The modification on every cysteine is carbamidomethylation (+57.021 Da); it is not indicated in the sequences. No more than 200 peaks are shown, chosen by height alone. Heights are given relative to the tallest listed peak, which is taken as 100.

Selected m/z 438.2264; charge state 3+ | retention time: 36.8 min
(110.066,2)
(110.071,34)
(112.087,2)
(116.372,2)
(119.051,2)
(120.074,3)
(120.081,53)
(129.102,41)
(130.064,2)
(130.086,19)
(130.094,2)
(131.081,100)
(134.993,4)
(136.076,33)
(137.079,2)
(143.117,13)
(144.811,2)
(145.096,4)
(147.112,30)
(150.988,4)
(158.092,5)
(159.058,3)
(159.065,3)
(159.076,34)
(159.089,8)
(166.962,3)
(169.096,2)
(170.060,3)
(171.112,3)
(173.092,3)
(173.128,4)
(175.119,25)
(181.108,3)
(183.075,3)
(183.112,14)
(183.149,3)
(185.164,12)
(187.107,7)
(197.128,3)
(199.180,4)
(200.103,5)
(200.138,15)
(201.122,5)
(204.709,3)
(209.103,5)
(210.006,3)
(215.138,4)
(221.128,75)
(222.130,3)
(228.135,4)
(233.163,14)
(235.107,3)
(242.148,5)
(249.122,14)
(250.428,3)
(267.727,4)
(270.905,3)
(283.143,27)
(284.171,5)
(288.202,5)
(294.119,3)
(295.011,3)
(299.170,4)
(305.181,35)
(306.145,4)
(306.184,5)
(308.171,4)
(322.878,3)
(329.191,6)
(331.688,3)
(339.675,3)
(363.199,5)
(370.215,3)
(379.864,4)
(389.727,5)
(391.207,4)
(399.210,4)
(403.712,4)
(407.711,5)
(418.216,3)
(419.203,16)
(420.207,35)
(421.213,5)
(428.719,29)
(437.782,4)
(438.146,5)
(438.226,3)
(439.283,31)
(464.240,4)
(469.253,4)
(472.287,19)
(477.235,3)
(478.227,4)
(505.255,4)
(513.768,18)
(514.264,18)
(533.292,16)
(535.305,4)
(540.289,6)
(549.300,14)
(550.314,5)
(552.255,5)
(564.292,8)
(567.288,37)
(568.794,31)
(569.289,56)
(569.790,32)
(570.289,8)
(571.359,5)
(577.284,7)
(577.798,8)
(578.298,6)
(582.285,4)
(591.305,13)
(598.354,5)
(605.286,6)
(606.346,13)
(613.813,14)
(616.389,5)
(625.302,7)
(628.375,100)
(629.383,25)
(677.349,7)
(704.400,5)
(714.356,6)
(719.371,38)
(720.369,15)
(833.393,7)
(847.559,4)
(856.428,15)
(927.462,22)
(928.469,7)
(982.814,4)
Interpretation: SAQVAHWLDGTK
P(correct): 99%
PTMs: none
Precursor mass error: +0.2 ppm
Bond coverage: 9 of 11
Residues the ladder does not order: S1-A2, G10-T11
Fragment matches:
110.07	H immonium
129.10	y1-H2O
130.09	y1-NH3
131.08	a2
147.11	y1
159.08	b2
159.09	W immonium
299.17	internal AQV
305.18	y3
306.18	y3 iso1
308.17	internal VAH
420.21	y4
421.21	y4 iso1
428.72	y7^2+
438.23	parent^3+
464.24	y8^2+
505.26	y9-NH3^2+
513.77	y9^2+
533.29	y5
552.26	internal HWLD
568.79	y10-H2O^2+
569.29	y10-NH3^2+
569.79	y10-NH3^2+ iso1
570.29	y10-NH3^2+ iso2
577.80	y10^2+
578.30	y10^2+ iso1
719.37	y6
720.37	y6 iso1
856.43	y7
927.46	y8
928.47	y8 iso1

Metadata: Species: Homo sapiens. MS2 fragmentation method: HCD.